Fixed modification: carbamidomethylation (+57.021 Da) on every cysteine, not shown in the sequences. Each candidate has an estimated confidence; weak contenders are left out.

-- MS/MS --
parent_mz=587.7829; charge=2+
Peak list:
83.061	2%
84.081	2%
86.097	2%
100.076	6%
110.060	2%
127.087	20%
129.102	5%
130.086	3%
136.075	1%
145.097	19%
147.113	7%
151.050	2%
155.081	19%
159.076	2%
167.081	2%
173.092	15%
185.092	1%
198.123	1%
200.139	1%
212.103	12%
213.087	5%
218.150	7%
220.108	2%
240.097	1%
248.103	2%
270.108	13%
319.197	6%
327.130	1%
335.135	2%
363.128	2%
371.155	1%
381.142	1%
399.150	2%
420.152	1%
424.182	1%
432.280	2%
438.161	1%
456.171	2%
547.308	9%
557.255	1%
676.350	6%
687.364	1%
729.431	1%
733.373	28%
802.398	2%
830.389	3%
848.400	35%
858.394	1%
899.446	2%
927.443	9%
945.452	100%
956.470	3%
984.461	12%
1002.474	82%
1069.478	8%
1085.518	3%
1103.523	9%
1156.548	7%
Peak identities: 147.113 = y1, 218.150 = y2, 319.197 = y3, 432.280 = y4, 547.308 = y5, 676.350 = y6, 733.373 = y7, 848.400 = y8, 945.452 = y9, 1002.474 = y10, 1103.523 = y11, 173.092 = b2, 129.102 = y1-H2O, 130.086 = y1-NH3, 200.139 = y2-H2O, 830.389 = y8-H2O, 927.443 = y9-H2O, 984.461 = y10-H2O, 1085.518 = y11-H2O, 155.081 = b2-H2O, 212.103 = b3-H2O, 424.182 = b5-H2O, 145.097 = a2, 159.076 = int TG, 185.092 = int PD-CO, 213.087 = int PD, 270.108 = int GPD, 327.130 = int GPDG, 371.155 = int TGPD, 399.150 = int PDGE, 84.081 = immonium K-NH3, 86.097 = immonium L/I
Leading candidate: ATGPDGES[Formyl]LTAK (fairly confident, 90%)
Theoretical neutral mass: 1173.5513 Da; Explained intensity: 85%; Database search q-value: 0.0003; Observed mass: 1173.551 Da

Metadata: The sample under study is from Arabidopsis thaliana. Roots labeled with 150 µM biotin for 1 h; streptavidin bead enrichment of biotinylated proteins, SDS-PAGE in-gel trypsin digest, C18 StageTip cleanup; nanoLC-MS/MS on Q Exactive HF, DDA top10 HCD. The sample was digested using trypsin. Instrument used: Q Exactive HF. Note that fragments of known charge are reported as if singly charged.